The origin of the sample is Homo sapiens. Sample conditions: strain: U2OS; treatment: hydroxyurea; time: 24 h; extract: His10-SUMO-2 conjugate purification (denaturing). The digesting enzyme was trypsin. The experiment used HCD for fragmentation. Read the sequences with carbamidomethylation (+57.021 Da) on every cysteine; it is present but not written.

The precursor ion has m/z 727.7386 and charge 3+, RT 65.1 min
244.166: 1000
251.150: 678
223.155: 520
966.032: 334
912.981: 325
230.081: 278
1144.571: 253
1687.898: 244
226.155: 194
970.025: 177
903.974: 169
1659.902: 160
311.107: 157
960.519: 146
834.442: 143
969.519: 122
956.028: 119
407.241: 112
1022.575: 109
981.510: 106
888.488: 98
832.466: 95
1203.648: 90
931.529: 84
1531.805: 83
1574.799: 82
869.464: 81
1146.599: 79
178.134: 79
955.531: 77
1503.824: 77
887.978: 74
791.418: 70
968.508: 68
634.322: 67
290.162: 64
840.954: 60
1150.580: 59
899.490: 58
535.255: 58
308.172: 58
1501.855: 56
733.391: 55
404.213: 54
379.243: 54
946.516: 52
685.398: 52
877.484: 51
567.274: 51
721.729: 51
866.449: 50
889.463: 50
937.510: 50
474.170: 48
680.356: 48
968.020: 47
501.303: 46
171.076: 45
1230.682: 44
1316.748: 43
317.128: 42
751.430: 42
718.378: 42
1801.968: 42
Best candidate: HIGVCISVANNRLFVGSIPK
Posterior probability: 50%
Competing matches: HLGVCISVANNRLFVGSIPK 50%
The sequence fits with Ile and with Leu.
Assigned peaks, taking the likeliest candidate:
- a2, 223.155
- y2-H2O, 226.155
- y2, 244.166
- b2, 251.150
- b3-H2O, 290.162
- b3, 308.172
- internal GVC, 317.128
- a4, 379.243
- b4, 407.241
- y5, 501.303
- b5, 567.274
- b6, 680.356
- parent-H2O(3+), 721.729
- y14(2+), 751.430
- b14(2+), 791.418
- b15(2+), 840.954
- b8, 866.449
- b16(2+), 869.464
- y16(2+), 887.978
- b17-H2O(2+), 903.974
- b17(2+), 912.981
- b18-H2O(2+), 960.519
- y18(2+), 966.032
- b18(2+), 969.519
- b18(2+) M+1, 970.025
- y19(2+), 1022.575
- y14, 1501.855
Likely interfering peptide: YM[Oxidation]YFTVVMAEGK (2+), giving b2 311.107, y4 404.213, b3 474.170, y5 535.255, y6 634.322, y7 733.391, y8 834.442, y9 981.510, y10 1144.571